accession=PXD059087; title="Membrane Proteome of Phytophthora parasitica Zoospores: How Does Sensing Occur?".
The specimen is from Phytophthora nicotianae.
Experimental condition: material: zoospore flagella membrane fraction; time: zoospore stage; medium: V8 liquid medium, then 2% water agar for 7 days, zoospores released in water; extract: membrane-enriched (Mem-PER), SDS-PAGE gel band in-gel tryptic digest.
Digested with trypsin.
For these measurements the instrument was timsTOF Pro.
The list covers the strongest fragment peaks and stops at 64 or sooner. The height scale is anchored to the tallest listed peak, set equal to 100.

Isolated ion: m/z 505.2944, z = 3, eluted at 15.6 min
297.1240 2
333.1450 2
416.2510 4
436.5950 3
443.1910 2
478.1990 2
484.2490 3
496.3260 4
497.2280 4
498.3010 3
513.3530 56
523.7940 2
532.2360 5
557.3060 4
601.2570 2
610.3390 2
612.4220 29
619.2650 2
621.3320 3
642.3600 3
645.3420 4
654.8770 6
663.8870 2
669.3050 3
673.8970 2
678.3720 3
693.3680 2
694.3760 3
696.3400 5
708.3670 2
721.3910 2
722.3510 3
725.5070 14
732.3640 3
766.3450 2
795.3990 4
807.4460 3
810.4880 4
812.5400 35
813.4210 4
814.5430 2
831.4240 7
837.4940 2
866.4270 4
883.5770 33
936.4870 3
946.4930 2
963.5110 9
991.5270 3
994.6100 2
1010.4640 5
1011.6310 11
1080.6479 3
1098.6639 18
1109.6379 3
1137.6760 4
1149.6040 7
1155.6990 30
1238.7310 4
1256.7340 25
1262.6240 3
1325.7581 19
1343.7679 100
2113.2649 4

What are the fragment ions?
y(4)-17 (496.33) | y(4) (513.35) | y(5) (612.42) | y(6) (725.51) | y(7) (812.54) | y(8) (883.58) | y(9)-17 (994.61) | y(9) (1011.63) | y(10)-18 (1080.65) | y(10) (1098.66) | y(11)-18 (1137.68) | y(11) (1155.70) | y(12)-18 (1238.73) | y(12) (1256.73) | y(13)-18 (1325.76) | y(13) (1343.77)

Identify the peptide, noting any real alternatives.
AVSTGSQASLVPIKR (prob. 0.99)

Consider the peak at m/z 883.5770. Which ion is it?
The ion observed at m/z 883.5770 is y(8). It represents the last 8 residues (ASLVPIKR), charge 1+.